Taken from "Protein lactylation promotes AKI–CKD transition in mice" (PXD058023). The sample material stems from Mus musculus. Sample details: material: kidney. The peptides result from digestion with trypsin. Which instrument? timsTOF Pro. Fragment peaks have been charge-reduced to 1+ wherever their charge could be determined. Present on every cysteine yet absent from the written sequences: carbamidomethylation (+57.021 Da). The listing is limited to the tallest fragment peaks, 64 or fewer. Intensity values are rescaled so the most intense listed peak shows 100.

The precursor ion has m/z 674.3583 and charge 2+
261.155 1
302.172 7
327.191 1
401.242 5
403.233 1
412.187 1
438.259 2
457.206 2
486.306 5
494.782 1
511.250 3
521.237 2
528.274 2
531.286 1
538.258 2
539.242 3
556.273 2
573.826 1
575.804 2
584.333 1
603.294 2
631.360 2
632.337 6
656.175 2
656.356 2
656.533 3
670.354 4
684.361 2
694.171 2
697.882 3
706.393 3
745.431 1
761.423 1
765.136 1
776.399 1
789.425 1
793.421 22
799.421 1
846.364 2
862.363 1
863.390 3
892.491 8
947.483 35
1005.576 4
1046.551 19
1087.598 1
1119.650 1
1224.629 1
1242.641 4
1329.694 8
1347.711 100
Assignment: SK[hydroxyisobutyryl]VSDLTQAANK
How sure: 90%
Alternatives: none close
Mods: hydroxyisobutyrylation on K2; Error: -1.6 ppm; Share of listed intensity explained: 61%; Protein match: Desmin (Des, P31001); Location: 297-308; Species: Mus musculus; Measured neutral mass: 1346.702 Da; Order taken from the database: S1-K2, S4-D5, N11-K12
Matched peaks:
261.155: y_2 +NK
403.233: y_4 +AA
531.286: y_5 +Q
632.337: y_6 +T
745.431: y_7 +L
947.483: y_9 +SD
1046.551: y_10 +V
302.172: b_2 +SK[hydroxyisobutyryl]
401.242: b_3 +V
603.294: b_5 +SD
799.421: b_7-H2O
1347.711: precursor